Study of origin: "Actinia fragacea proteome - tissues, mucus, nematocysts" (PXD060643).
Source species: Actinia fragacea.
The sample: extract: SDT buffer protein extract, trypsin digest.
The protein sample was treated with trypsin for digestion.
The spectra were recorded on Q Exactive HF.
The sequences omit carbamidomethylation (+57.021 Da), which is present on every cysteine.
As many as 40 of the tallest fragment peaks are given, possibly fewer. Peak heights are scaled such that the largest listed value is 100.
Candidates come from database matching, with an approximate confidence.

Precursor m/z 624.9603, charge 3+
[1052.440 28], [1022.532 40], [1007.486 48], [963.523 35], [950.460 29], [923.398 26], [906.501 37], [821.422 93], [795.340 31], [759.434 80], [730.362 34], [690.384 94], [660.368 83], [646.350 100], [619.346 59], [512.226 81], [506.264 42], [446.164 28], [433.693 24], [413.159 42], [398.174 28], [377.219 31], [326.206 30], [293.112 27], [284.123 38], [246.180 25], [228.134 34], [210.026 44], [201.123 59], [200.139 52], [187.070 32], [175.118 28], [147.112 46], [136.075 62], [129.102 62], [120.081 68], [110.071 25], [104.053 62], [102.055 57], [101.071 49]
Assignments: 101.071 [a2]; 102.055 [immonium E]; 104.053 [immonium M]; 110.071 [immonium H]; 129.102 [y1-H2O]; 147.112 [y1]; 187.070 [internal-AD]; 246.180 [y2]; 284.123 [internal-PAD]; 377.219 [y3]; 398.174 [b8^2]; 413.159 [b4]; 433.693 [b9^2]; 506.264 [y4]; 512.226 [b5]; 619.346 [y5]; 690.384 [y6]; 795.340 [b8]; 821.422 [y7]; 923.398 [b10]; 950.460 [y8]; 1007.486 [y9]; 1052.440 [b11]
Call: AGHM[Oxidation]VPADAGEMALEMVK (prob. 0.99)
PTMs: oxidation on M4; Chemical formula: C78H129N21O26S3; Precursor mass error: +0.6 ppm; Explained intensity: 56%; Protein match: Retinoid-inducible serine carboxypeptidase (LOC116295736, A0A6P8I3Y2); Protein positions: 426-443; Measured neutral mass: 1871.859 Da; Order not shown by the fragments: A1-M4, P6-D8
Another precursor seems to contribute: DGNGFISAAELR (2+), giving 175.118 [y1]; 646.350 [y6]; 759.434 [y7]; 906.501 [y8]; 963.523 [y9]